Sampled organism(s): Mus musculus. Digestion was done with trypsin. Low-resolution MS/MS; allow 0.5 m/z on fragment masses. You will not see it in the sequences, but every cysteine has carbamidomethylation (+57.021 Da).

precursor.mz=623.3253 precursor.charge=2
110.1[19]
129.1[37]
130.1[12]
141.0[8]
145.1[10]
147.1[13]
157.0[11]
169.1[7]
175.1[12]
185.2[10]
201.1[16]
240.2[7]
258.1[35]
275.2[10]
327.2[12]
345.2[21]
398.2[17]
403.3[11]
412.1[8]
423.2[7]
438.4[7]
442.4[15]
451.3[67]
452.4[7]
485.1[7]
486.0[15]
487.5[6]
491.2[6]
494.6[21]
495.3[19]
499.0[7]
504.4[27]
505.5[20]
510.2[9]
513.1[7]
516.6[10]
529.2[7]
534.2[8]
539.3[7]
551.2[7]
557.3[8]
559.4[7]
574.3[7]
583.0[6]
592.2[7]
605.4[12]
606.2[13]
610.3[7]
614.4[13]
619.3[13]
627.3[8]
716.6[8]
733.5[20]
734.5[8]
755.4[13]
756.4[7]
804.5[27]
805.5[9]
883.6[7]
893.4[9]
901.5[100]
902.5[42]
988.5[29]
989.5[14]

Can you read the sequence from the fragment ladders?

The precursor m/z of 623.3253 at charge 2+ translates to a neutral mass of 1244.636 Da.

Here is the y series, read from the C-terminus and starting from water plus a proton (19.018):
y1 147.1: +128.1 = K/Q
y2 275.2: +128.1 = K/Q
y(n) 403.3: +128.1 = a gap that may be K/Q, or A + G (this step gives no order)
y(n) 504.4: +101.1 = T
y(n) 619.3: +114.9 = D
y(n) 733.5: +114.2 = N
y(n) 804.5: +71.0 = A
y(n) 901.5: +97.0 = P
y(n) 988.5: +87.0 = S
From the end of the y ladder to the whole peptide (MH+): 257.1 = a gap that may be A + W, or C(+57.02) + P, or E + K/Q, or R + T (this step gives no order)

b series, read from the N-terminus, beginning at a proton (1.007):
b2 145.1: +144.1 = a gap that may be G + S (this step gives no order)
b3 258.1: +113.0 = L/I
b4 345.2: +87.1 = S
b(n) 627.3: +282.1 = a gap (residues unknown)

From these steps alone: {144.1}LSPANDT{128.1}(K/Q)(K/Q). L stands for leucine or isoleucine, which have the same mass.

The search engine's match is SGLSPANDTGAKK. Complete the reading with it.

The gap of 144.1 is SG, calculated 144.053.
The gap of 128.1 is GA, calculated 128.059.
The peptide's calculated mass is 1244.636 Da.

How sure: 99%
Matched peaks:
y9: 901.5
y9 2+: 451.3
y9 isotope: 902.5
y1-H2O: 129.1
b3: 258.1
y10: 988.5
y8: 804.5
y5: 504.4
b4: 345.2
y7: 733.5
b5 or y9-H2O 2+: 442.4
y10 isotope: 989.5
y6: 619.3
prec-H2O 2+: 614.4
y1: 147.1
b4-H2O: 327.2
y4: 403.3
y2: 275.2
b2: 145.1
y8 isotope: 805.5
y7 isotope: 734.5
b7: 627.3
b7-NH3: 610.3
b3-H2O: 240.2